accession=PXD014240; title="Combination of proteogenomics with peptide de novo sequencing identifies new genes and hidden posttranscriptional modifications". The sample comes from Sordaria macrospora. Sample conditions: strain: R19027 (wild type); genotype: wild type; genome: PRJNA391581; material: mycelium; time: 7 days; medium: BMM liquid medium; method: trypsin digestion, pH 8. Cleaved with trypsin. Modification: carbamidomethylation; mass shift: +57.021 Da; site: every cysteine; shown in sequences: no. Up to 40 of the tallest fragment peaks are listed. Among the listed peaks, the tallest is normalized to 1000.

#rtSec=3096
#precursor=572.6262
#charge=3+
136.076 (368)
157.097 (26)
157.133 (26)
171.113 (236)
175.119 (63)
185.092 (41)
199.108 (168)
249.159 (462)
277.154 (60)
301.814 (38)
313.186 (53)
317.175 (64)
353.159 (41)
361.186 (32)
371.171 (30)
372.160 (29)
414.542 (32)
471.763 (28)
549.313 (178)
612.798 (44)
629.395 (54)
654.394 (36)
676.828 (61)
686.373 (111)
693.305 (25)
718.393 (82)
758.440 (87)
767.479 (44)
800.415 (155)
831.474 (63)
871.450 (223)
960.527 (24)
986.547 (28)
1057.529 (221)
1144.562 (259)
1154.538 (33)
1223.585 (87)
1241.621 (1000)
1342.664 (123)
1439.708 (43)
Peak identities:
y1+	175.119
y5+	549.313
y6+	686.373
y7+	800.415
y8+	871.450
y9+	1057.529
y10+	1144.562
y11+	1241.621
y12+	1342.664
y13+	1439.708
b2+	277.154
b11++	612.798
a2+	249.159
int(PS-CO)	157.097
int(AV)	171.113
int(PS)	185.092
int(PT)	199.108
int(PSW-H2O)	353.159
int(PSW)	371.171
int(PSWANH)	693.305
imm. Y	136.076
Best hit: YIPTPSWANHGAVFR
Confidence in the match: 99%
Also possible: -
Mods: none | Molecular formula: C81H114N22O20 | Error: -0.7 ppm | Share of listed intensity explained: 81% | Bond coverage: 11 of 14 | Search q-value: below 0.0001 | Organism: Sordaria macrospora | Observed mass: 1714.857 Da | Order taken from the database: Y1-I2, A12-F14